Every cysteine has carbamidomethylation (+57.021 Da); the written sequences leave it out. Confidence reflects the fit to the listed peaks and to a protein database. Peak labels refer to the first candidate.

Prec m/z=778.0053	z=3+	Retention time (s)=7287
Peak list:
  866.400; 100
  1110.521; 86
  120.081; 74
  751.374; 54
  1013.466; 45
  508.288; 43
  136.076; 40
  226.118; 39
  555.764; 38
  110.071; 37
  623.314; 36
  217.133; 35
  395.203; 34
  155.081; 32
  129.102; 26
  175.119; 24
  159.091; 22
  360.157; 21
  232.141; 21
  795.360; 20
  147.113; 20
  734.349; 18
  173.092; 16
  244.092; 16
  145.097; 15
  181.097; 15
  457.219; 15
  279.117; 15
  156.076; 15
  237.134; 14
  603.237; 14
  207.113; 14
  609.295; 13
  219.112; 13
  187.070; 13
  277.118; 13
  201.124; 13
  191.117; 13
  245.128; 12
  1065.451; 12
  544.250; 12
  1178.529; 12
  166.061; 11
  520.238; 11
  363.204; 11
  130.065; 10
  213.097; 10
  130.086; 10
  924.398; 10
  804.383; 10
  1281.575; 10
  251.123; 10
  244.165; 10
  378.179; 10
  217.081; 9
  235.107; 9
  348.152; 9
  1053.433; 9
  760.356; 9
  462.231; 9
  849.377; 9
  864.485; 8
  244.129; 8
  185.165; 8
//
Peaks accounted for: y1 (175.119), y2 (232.141), y3 (395.203), y4 (508.288), y5 (623.314), y6 (751.374), y7 (866.400), y8 (1013.466), y9 (1110.521), y9++ (555.764), y11 (1281.575), b2 (173.092), b3 (244.129), b5 (520.238), y3-NH3 (378.179), y6-NH3 (734.349), y7-NH3 (849.377), b2-H2O (155.081), b3-H2O (226.118), a2 (145.097), internal EG (187.070), internal AF-CO (191.117), internal DT (217.081), internal PF-CO (217.133), internal AF (219.112), internal DQ (244.092), internal PF (245.128), internal FE (277.118), internal PFD (360.157), internal PFDQD (603.237), F immonium (120.081), Y immonium (136.076), W immonium (159.091)
ID: ATAFEWDTEGNPFDQDIYGR
ID confidence: 0.99
Mods: none; Formula: C104H142N26O36; Mass error: -6.0 ppm; Share of listed intensity explained: 70%; Bond coverage: 13 of 19; From protein: Serpin H1 (Serpinh1, P19324); Position in protein: 353-372; Species: Mus musculus; Cleavage: one end was not made by the enzyme

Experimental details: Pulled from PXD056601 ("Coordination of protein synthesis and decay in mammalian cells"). Sample species: Mus musculus. The digesting enzyme was trypsin. The instrument in this experiment was Orbitrap Exploris 480; ions were fragmented by HCD.